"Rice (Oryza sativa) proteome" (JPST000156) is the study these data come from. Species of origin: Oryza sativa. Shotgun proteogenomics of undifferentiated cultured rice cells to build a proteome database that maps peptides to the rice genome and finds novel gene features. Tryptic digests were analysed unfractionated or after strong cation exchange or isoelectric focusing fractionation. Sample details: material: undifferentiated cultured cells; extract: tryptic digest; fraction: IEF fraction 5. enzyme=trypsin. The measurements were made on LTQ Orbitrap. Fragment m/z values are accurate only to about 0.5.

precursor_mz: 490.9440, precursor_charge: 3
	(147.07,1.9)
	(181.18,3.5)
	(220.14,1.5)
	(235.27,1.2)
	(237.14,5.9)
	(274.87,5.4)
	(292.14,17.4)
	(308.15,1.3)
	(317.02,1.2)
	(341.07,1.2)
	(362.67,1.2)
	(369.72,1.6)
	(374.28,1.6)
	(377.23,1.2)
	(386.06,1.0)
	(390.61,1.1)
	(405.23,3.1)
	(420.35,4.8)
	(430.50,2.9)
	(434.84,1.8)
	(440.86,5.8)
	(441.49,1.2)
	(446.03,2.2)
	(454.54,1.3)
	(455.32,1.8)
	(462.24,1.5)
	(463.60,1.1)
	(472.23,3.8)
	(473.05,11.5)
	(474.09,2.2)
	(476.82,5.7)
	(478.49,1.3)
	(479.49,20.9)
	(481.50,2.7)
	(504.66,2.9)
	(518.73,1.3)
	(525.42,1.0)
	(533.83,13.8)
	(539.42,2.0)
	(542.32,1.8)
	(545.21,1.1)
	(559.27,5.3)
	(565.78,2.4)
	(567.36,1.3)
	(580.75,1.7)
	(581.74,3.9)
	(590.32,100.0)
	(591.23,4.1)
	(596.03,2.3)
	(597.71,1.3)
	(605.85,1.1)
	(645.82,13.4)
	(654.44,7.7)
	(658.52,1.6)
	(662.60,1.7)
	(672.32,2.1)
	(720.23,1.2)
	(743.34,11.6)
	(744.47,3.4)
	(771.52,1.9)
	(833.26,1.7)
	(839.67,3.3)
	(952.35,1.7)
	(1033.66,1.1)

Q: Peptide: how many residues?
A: A total of 13 residues.

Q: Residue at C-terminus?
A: Lysine (K).

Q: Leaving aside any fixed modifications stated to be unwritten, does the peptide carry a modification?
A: None.

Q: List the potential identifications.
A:
1. YQLNLGQSHGLLK [99%]

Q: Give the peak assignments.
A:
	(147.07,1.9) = unassigned
	(181.18,3.5) = unassigned
	(220.14,1.5) = unassigned
	(235.27,1.2) = unassigned
	(237.14,5.9) = unassigned
	(274.87,5.4) = unassigned
	(292.14,17.4) = b2
	(308.15,1.3) = unassigned
	(317.02,1.2) = unassigned
	(341.07,1.2) = unassigned
	(362.67,1.2) = unassigned
	(369.72,1.6) = unassigned
	(374.28,1.6) = unassigned
	(377.23,1.2) = unassigned
	(386.06,1.0) = unassigned
	(390.61,1.1) = unassigned
	(405.23,3.1) = b3
	(420.35,4.8) = y8^2
	(430.50,2.9) = unassigned
	(434.84,1.8) = unassigned
	(440.86,5.8) = unassigned
	(441.49,1.2) = unassigned
	(446.03,2.2) = unassigned
	(454.54,1.3) = unassigned
	(455.32,1.8) = unassigned
	(462.24,1.5) = unassigned
	(463.60,1.1) = unassigned
	(472.23,3.8) = unassigned
	(473.05,11.5) = unassigned
	(474.09,2.2) = unassigned
	(476.82,5.7) = y9^2
	(478.49,1.3) = unassigned
	(479.49,20.9) = unassigned
	(481.50,2.7) = unassigned
	(504.66,2.9) = unassigned
	(518.73,1.3) = unassigned
	(525.42,1.0) = unassigned
	(533.83,13.8) = y10^2
	(539.42,2.0) = unassigned
	(542.32,1.8) = unassigned
	(545.21,1.1) = unassigned
	(559.27,5.3) = unassigned
	(565.78,2.4) = unassigned
	(567.36,1.3) = unassigned
	(580.75,1.7) = unassigned
	(581.74,3.9) = unassigned
	(590.32,100.0) = y11^2
	(591.23,4.1) = unassigned
	(596.03,2.3) = unassigned
	(597.71,1.3) = unassigned
	(605.85,1.1) = unassigned
	(645.82,13.4) = y12-17^2 or y12-18^2
	(654.44,7.7) = unassigned
	(658.52,1.6) = unassigned
	(662.60,1.7) = unassigned
	(672.32,2.1) = unassigned
	(720.23,1.2) = unassigned
	(743.34,11.6) = unassigned
	(744.47,3.4) = unassigned
	(771.52,1.9) = unassigned
	(833.26,1.7) = unassigned
	(839.67,3.3) = unassigned
	(952.35,1.7) = unassigned
	(1033.66,1.1) = unassigned

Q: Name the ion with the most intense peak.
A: m/z 590.32: y11^2, the last 11 residues (LNLGQSHGLLK), charge 2+.

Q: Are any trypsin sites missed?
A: No, none.